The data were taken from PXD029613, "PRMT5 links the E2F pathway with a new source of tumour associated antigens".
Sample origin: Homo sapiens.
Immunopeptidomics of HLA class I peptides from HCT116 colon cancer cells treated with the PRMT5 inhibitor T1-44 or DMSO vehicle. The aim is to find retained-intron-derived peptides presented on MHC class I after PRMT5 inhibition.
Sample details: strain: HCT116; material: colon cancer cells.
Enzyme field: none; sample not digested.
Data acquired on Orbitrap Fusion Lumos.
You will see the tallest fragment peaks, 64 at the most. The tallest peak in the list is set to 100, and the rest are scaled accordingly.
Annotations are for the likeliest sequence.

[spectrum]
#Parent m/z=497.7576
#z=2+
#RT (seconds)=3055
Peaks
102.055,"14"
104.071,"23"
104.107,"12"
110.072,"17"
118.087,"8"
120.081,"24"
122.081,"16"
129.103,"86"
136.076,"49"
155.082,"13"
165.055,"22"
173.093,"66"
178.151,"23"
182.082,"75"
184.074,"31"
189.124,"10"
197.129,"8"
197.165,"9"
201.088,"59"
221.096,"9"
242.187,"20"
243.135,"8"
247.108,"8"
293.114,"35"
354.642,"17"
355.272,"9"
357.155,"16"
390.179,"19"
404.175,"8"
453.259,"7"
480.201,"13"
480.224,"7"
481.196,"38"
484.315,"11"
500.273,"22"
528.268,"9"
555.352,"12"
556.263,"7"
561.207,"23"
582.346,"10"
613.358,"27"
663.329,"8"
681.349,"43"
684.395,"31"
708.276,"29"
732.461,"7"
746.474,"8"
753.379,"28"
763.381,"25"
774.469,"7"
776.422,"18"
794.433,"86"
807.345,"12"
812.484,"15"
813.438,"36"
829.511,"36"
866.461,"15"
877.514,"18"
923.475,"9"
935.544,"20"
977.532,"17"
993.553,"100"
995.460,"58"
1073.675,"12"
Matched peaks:
y7 794.433
y1 182.082
a2 173.093
b2 201.088
imm. Y 136.076
y6 681.349
b8 813.438
y2-H2O 293.114
b7 684.395
b5 500.273
y7-H2O 776.422
imm. E 102.055
y8 923.475
Possible sequences: {"AEIVSALEY": "98%"}
Modified residues: none
Monoisotopic mass: 993.5019 Da
Bond coverage: 6 of 8
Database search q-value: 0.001
Observed mass: 993.501 Da